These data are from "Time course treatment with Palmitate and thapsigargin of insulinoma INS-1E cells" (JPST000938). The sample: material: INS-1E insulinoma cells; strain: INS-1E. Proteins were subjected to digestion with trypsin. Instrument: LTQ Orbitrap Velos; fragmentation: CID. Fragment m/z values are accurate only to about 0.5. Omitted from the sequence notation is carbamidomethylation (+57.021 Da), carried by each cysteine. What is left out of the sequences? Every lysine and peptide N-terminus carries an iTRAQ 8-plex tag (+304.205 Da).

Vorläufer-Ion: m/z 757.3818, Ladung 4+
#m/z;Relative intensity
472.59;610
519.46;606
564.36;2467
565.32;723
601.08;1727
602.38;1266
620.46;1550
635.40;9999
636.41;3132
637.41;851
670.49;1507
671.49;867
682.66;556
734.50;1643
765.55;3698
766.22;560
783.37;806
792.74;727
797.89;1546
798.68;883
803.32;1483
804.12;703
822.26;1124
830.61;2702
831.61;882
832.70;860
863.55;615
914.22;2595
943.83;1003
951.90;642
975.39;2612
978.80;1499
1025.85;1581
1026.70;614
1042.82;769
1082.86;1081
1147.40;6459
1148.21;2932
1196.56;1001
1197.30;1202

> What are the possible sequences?
TLTPIIQEYFEHGDTNEVAEM[+15.9949]LR
Posterior probability: 0.99

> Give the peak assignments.
y4: 564.36
y5: 635.40
y6: 734.50
y7: 863.55
y15++: 914.22
y16++: 978.80
y17++: 1042.82
y20+++: 803.32
b2: 519.46
b3: 620.46
b5: 830.61
b8++: 601.08
b14++: 975.39
b15++: 1025.85
b16++: 1082.86
b17++: 1147.40
b18++: 1196.56
b3-H2O: 602.38
y4 M+1: 565.32
y5 M+1: 636.41
b5 M+1: 831.61

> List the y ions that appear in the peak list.
y4, y5, y6, y7, y15, y16, y17 and y20.

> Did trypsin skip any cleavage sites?
No missed cleavages.

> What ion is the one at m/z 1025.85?
At m/z 1025.85 the ion is b15++, which denotes the first 15 residues (TLTPIIQEYFEHGDT), charge 2+.